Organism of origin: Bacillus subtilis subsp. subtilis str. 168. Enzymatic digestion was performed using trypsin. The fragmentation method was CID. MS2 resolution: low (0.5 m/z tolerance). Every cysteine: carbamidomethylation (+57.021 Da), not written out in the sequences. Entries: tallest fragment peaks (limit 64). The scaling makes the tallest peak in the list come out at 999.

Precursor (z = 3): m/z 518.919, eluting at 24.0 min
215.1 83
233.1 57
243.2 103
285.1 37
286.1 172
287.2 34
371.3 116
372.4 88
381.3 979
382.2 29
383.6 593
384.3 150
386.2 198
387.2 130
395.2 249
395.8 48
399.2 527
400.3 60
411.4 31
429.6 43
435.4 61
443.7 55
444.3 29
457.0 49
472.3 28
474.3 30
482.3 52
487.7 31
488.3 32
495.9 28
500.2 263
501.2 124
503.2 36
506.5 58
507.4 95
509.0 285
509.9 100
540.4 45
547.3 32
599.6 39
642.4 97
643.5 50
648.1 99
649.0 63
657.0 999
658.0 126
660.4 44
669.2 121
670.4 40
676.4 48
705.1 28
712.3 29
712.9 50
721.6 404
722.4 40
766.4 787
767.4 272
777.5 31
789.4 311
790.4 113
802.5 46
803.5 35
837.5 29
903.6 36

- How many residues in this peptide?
  It contains 12 residues.

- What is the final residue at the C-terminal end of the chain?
  K (lysine).

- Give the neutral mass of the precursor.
  By the relation M = (m/z − 1.00728) × 3, M is 1553.735 Da.

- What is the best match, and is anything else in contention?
  LEDRQFPEEYTK
ID confidence: firm, 99%

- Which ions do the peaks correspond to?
  215.1 = a2, 243.2 = b2, 383.6 = y6++, 386.2 = b6-H2O++, 395.2 = b6++, 411.4 = y3, 443.7 = b7++, 540.4 = y4, 642.4 = b5, 643.5 = b5 isotope, 657.0 = y10++, 669.2 = y5, 721.6 = y11++, 766.4 = y6, 767.4 = y6 isotope, 789.4 = b6, 790.4 = b6 isotope

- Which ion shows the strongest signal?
  m/z: 657.0 | Ion: y10++ | Description: the last 10 residues (DRQFPEEYTK), charge 2+